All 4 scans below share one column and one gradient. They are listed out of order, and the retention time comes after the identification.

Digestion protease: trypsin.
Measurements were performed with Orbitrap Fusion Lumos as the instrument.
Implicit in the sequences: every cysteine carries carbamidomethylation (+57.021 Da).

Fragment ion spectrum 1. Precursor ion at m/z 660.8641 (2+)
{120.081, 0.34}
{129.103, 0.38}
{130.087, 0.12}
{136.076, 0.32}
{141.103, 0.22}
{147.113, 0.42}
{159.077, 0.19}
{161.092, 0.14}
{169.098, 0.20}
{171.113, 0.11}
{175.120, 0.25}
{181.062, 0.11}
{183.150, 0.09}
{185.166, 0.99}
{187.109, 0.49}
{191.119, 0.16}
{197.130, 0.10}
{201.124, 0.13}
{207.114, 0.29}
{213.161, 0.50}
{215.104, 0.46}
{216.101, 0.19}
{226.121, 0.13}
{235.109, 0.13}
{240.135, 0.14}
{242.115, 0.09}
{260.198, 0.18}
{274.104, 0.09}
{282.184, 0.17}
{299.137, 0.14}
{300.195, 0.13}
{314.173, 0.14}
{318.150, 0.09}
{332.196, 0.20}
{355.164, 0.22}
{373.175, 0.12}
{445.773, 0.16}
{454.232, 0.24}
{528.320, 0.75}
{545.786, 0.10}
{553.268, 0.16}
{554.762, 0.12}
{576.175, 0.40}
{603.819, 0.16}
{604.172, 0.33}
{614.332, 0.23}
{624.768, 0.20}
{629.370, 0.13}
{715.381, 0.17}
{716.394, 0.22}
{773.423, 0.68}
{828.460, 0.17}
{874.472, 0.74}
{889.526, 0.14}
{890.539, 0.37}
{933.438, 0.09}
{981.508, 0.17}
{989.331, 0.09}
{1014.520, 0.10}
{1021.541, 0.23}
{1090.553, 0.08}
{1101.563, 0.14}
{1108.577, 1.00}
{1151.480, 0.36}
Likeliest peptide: LVSFTGSTPVGQK
Estimated confidence: high
Explained peaks: 147.113: y1; 332.196: y3; 528.320: y5; 629.370: y6; 716.394: y7; 773.423: y8; 874.472: y9; 1021.541: y10; 1108.577: y11; 213.161: b2; 300.195: b3; 129.103: y1-H2O; 130.087: y1-NH3; 545.786: y11-H2O 2+; 282.184: b3-H2O; 185.166: a2; 159.077: internal TG; 169.098: internal VS-H2O; 187.109: internal VS; 197.130: internal PV; 207.114: internal SF-CO; 235.109: internal SF; 120.081: imm(F)
RT: 38.4 min

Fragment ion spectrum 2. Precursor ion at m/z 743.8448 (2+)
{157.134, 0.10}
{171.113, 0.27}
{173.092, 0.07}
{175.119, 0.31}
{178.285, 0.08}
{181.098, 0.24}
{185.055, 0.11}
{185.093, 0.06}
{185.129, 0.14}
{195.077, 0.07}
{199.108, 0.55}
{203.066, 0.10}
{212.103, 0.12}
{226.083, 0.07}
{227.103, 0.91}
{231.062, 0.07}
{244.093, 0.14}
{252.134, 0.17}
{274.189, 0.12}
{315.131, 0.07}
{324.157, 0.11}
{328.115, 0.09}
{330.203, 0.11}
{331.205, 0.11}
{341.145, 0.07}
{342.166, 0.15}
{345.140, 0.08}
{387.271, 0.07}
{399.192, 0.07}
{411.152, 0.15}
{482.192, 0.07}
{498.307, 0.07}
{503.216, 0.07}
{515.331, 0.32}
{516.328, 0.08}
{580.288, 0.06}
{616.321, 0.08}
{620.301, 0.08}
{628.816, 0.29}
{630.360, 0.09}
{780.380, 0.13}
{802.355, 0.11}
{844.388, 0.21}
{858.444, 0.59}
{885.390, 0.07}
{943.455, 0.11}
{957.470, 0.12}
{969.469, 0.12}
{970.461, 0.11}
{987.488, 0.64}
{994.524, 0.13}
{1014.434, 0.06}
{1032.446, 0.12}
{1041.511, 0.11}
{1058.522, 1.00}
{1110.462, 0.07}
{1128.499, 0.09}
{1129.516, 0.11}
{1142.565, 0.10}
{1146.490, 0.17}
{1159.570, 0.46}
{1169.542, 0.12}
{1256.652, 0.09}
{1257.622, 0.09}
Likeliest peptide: DDPTAENNDQVIR
Estimated confidence: high
Explained peaks: 175.119: y1; 387.271: y3; 515.331: y4; 630.360: y5; 858.444: y7; 987.488: y8; 1058.522: y9; 1159.570: y10; 580.288: y10 2+; 628.816: y11 2+; 231.062: b2; 328.115: b3; 498.307: y4-NH3; 969.469: y8-H2O; 970.461: y8-NH3; 620.301: y11-NH3 2+; 411.152: b4-H2O; 482.192: b5-H2O; 203.066: a2; 171.113: internal PT-CO; 173.092: internal TA; 181.098: internal PT-H2O; 199.108: internal PT; 226.083: internal EN-H2O; 244.093: internal EN; 315.131: internal AEN
RT: 31.0 min

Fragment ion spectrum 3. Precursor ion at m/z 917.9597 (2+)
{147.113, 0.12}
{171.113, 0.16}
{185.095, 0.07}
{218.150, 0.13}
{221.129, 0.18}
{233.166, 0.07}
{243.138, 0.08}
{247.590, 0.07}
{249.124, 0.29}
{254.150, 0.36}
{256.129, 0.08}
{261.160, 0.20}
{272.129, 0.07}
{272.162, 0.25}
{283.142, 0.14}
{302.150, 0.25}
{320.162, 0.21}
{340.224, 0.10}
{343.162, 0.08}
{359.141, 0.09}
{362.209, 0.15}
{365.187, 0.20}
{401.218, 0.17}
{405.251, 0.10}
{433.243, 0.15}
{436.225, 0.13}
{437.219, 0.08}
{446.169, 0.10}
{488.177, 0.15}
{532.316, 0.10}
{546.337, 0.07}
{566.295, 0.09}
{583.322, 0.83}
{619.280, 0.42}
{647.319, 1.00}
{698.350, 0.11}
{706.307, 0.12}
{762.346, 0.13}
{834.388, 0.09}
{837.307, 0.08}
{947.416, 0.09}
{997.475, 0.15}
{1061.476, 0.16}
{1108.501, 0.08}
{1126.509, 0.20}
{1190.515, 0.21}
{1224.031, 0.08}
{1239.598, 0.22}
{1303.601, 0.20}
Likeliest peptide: VATFLLENNAN[+0.9840]PNAM[+15.9949]AK
Estimated confidence: fairly high
Explained peaks: 147.113: y1; 218.150: y2; 365.187: y3; 436.225: y4; 647.319: y6; 762.346: y7; 1061.476: y10; 1190.515: y11; 1303.601: y12; 171.113: b2; 272.162: b3; 532.316: b5; 583.322: y6-CH4SO; 698.350: y7-CH4SO; 997.475: y10-CH4SO; 1126.509: y11-CH4SO; 1239.598: y12-CH4SO; 254.150: b3-H2O; 401.218: b4-H2O; 283.142: internal PNA; 302.150: internal ATF-H2O; 320.162: internal ATF; 362.209: internal TFL; 433.243: internal ATFL
RT: 45.4 min

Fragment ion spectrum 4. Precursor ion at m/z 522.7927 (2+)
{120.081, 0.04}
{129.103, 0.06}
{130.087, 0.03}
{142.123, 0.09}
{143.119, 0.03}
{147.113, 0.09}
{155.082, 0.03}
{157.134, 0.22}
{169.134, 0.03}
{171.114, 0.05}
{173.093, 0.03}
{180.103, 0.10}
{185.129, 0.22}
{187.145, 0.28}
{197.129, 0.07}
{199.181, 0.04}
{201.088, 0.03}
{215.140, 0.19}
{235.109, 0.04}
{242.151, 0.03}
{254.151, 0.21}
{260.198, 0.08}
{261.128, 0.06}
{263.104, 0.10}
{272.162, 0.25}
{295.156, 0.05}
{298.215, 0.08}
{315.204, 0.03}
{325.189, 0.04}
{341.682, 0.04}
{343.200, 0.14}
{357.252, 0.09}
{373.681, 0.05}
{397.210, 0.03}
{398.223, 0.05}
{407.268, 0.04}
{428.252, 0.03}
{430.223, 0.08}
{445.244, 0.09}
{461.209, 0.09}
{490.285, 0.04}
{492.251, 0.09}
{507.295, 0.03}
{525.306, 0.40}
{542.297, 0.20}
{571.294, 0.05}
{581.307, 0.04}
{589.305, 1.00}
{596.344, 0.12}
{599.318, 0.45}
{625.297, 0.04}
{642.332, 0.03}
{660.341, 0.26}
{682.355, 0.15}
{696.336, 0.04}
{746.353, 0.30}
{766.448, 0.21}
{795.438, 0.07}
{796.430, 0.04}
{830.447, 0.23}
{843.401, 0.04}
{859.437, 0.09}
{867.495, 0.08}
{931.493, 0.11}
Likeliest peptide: ISALAPPTM[+15.9949]K
Estimated confidence: high
Explained peaks: 147.113: y1; 492.251: y4; 589.305: y5; 295.156: y5 2+; 660.341: y6; 931.493: y9; 272.162: b3; 129.103: y1-H2O; 130.087: y1-NH3; 428.252: y4-CH4SO; 525.306: y5-CH4SO; 571.294: y5-H2O; 596.344: y6-CH4SO; 642.332: y6-H2O; 867.495: y9-CH4SO; 254.151: b3-H2O; 343.200: internal SALA
RT: 31.6 min